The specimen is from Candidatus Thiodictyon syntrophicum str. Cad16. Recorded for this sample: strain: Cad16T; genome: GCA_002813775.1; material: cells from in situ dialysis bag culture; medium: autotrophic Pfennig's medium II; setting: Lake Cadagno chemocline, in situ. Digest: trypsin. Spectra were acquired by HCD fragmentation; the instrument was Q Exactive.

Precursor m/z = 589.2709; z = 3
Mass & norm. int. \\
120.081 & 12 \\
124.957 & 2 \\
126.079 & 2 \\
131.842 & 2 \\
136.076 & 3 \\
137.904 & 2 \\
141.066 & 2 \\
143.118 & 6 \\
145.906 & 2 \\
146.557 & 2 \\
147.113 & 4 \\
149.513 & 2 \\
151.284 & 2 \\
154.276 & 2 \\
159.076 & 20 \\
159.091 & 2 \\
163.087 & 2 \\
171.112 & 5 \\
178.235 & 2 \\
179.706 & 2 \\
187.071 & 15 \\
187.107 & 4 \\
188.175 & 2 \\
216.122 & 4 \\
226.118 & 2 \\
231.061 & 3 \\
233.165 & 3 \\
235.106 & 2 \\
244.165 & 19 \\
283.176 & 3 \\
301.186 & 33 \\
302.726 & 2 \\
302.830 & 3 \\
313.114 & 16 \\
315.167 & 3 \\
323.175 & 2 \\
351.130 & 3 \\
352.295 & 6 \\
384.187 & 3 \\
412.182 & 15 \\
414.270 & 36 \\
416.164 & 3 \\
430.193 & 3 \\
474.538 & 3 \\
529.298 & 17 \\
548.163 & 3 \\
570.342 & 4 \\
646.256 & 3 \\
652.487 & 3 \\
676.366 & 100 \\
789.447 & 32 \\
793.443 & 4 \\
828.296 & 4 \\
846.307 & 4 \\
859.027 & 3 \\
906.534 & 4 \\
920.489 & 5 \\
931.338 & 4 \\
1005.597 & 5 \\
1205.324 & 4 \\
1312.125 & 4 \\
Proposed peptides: {"DAGSVADDDMIFDIGPK": "secure, 99%"}
PTMs: none
Chemical formula: C75H116N18O29S
Calculated mass: 1764.7876 Da
Share of listed intensity explained: 77%
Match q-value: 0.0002
From protein: Phosphoglycerate kinase (pgk, A0A2K8U436)
Position in protein: 279-295
Neutral mass: 1764.791 Da
Fragment ions:
676.366 y6
414.270 y4
301.186 y3
789.447 y7
159.076 a2
244.165 y2
529.298 y5
313.114 b4-H2O
412.182 b5-H2O
187.071 b2
120.081 immonium F
143.118 int VA-CO
920.489 y8
171.112 int VA
828.296 b9-H2O
846.307 b9
147.113 y1
187.107 int SV
231.061 int DD
430.193 b5
283.176 y3-H2O
315.167 int AGSV